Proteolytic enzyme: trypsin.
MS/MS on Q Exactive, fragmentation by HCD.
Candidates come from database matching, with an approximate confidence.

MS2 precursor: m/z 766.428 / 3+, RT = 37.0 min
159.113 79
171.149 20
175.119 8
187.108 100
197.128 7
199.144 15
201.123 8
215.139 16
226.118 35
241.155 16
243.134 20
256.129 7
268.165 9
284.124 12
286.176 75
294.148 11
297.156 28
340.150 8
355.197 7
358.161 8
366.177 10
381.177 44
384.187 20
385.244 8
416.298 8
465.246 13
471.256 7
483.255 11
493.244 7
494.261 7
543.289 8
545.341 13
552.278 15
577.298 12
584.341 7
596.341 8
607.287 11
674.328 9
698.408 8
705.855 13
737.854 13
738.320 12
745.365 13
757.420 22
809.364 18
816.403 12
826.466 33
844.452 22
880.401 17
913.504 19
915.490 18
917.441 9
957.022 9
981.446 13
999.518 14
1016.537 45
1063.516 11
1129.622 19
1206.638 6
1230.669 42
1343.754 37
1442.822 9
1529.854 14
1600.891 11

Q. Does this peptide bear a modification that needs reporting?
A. None to report.

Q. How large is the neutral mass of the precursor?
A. Taking the proton mass 1.00728 off the m/z and then multiplying by 3 gives 2296.262 Da.

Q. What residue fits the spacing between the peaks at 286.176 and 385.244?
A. Observed difference: 99.068. Matching residue: valine (V). Residue mass: 99.068.

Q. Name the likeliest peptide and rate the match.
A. SVVVSPQASVITITASPDELRK (confidence 99%)

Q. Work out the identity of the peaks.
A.
- y3, 416.298
- y4, 545.341
- y6, 757.420
- y7, 844.452
- y8, 915.490
- y9, 1016.537
- y10, 1129.622
- y11, 1230.669
- y12, 1343.754
- y13, 1442.822
- y14, 1529.854
- y15, 1600.891
- y17 2+, 913.504
- y18 2+, 957.022
- b2, 187.108
- b3, 286.176
- b4, 385.244
- y9-NH3, 999.518
- b3-H2O, 268.165
- a2, 159.113
- VV-CO internal, 171.149
- IT-H2O internal, 197.128
- VV internal, 199.144
- IT internal, 215.139
- PQ internal, 226.118
- EL internal, 243.134
- ASP internal, 256.129
- PQA internal, 297.156
- DEL-H2O internal, 340.150
- DEL internal, 358.161
- SPQA internal, 384.187
- PQASV internal, 483.255
- PQASVI internal, 596.341

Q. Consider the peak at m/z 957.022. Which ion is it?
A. It is y18 2+ at m/z 957.022: the last 18 residues (SPQASVITITASPDELRK), charge 2+.

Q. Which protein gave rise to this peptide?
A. Type IV pilus, mannose-sensitive hemagglutinin D (MSHD) (mshD, B6EM73), residues 233 to 254.